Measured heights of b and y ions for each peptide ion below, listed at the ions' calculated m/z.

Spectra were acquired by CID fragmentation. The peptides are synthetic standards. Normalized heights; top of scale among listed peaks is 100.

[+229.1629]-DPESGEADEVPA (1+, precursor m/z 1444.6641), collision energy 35
571.292 [6] "b3"
658.325 [2] "b4"
715.346 [2] "b5"
844.389 [12] "b6"
915.426 [8] "b7"
1030.453 [49] "b8"
1100.474 [4] "y11"
1159.495 [78] "b9"
1258.564 [100] "b10"
1355.616 [2] "b11"

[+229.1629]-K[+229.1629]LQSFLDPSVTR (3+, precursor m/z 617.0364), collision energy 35
414.789 [3] "b3++"
458.305 [2] "b4++"
531.839 [2] "b5++"
559.320 [46] "y5"
588.381 [5] "b6++"
645.895 [100] "b7++"
737.937 [2] "b9++"
787.431 [1] "y7"

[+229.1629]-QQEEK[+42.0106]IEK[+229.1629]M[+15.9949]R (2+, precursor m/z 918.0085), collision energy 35
322.154 [4] "y2"
358.229 [21] "b1"
457.743 [4] "b5++"
461.273 [11] "y5++"
486.287 [19] "b2"
514.285 [35] "b6++"
546.326 [15] "y6++"
578.806 [9] "b7++"
610.847 [5] "y7++"
615.330 [100] "b3"
675.368 [22] "y8++"
679.412 [44] "y3"
739.398 [7] "y9++"
744.373 [76] "b4"
757.435 [36] "b8++"
808.455 [66] "y4"
830.953 [43] "b9++"
921.539 [3] "y5"
1027.562 [56] "b6"
1091.644 [19] "y6"
1156.605 [79] "b7"
1220.687 [18] "y7"
1349.730 [12] "y8"
1477.788 [7] "y9"
1513.863 [11] "b8"
1660.898 [16] "b9"

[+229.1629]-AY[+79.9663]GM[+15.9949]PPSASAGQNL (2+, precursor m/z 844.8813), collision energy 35
246.145 [1] "y2"
301.207 [6] "b1"
374.203 [3] "y3"
431.225 [6] "y4"
502.262 [4] "y5"
544.237 [6] "b2"
589.294 [17] "y6"
601.258 [5] "b3"
660.331 [7] "y7"
747.363 [7] "y8"
748.294 [100] "b4"
941.469 [56] "y10"
942.399 [46] "b6"
1029.431 [5] "b7"
1100.469 [20] "b8"
1145.526 [3] "y12"
1187.500 [8] "b9"
1258.538 [12] "b10"
1315.559 [4] "b11"
1388.555 [3] "y13"
1443.618 [6] "b12"